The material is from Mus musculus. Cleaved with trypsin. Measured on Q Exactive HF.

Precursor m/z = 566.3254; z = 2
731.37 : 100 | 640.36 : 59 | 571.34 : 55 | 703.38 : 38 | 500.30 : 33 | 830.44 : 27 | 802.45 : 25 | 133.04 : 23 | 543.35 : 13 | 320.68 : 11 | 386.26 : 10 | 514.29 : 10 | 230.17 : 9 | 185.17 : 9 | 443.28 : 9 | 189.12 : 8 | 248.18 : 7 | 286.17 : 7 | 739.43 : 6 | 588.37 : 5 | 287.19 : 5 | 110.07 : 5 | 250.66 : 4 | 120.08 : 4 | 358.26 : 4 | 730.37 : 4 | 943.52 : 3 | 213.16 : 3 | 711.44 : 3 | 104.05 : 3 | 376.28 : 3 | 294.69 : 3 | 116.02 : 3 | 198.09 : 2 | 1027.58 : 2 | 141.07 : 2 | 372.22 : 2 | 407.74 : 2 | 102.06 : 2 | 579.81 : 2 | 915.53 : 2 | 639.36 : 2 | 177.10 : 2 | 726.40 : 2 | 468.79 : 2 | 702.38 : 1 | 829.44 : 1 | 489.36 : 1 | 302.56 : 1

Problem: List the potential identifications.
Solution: [+229.1629]-GVGGAC[+57.0215]VLVA, probability 0.99

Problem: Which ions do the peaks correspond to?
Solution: 133.04 is Imm-C(cam); 185.17 is int VL-CO; 189.12 is y2; 213.16 is int VL; 230.17 is intact tag; 287.19 is b1; 358.26 is a2; 386.26 is b2; 443.28 is b3; 500.30 is b4; 543.35 is a5; 571.34 is b5; 703.38 is a6; 731.37 is b6; 802.45 is a7; 830.44 is b7; 915.53 is a8; 943.52 is b8

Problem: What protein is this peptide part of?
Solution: Large ribosomal subunit protein uL15 (Rpl27a, P14115), residues 139 to 148.